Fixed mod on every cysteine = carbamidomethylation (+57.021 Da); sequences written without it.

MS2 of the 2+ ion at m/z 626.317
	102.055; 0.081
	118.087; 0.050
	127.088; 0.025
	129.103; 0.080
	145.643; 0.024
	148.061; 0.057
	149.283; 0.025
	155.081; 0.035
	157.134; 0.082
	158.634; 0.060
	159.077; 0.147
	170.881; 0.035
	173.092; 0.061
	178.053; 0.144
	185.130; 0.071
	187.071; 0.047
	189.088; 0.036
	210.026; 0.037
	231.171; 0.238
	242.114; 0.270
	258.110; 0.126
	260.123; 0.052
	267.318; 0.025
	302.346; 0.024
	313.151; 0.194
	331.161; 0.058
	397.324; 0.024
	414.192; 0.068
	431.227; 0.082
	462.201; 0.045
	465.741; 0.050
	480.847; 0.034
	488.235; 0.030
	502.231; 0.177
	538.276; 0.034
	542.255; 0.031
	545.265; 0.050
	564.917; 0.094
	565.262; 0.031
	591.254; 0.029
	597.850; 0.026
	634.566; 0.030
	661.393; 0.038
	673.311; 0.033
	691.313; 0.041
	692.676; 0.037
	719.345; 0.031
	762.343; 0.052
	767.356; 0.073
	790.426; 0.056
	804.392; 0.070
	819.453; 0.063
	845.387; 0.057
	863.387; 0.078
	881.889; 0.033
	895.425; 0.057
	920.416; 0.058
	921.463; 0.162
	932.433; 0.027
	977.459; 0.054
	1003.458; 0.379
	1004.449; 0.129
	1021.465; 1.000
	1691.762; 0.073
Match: ASTAMEKSNTIV (99%)
Molecular formula: C51H90N14O20S; Share of listed intensity explained: 63%; Backbone bonds with an ion: 9 of 11; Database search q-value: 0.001; Source protein: Large ribosomal subunit protein uL23 (rplW, P0ADZ2); Species: Escherichia coli
Interpreted peaks:
E immonium	102.055
y1	118.087
internal TA-H2O	155.081
b2	159.077
internal TA	173.092
internal ST	189.088
y2	231.171
b3-H2O	242.114
b3	260.123
b4-H2O	313.151
b4	331.161
internal KSNT	431.227
b5	462.201
y9-NH3^2	488.235
b10-H2O^2	502.231
y10-H2O^2	538.276
b6	591.254
y6	661.393
b7	719.345
y7	790.426
b9	920.416
y8	921.463
b10-H2O	1003.458
b10-NH3	1004.449
b10	1021.465

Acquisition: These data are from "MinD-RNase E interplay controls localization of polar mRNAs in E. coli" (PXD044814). The sample analysed here came from Escherichia coli. Experimental condition: strain: chi1488 (minicell-producing); material: minicells (cell poles); extract: anti-GFP pull-down of MS2-GFP-bound RNA, on-bead tryptic digest. Cleaved with trypsin. The mass spectrometer was Q Exactive Plus. Peaks come from MaxQuant's processed lists, in which most multiply charged fragments are given as 1+.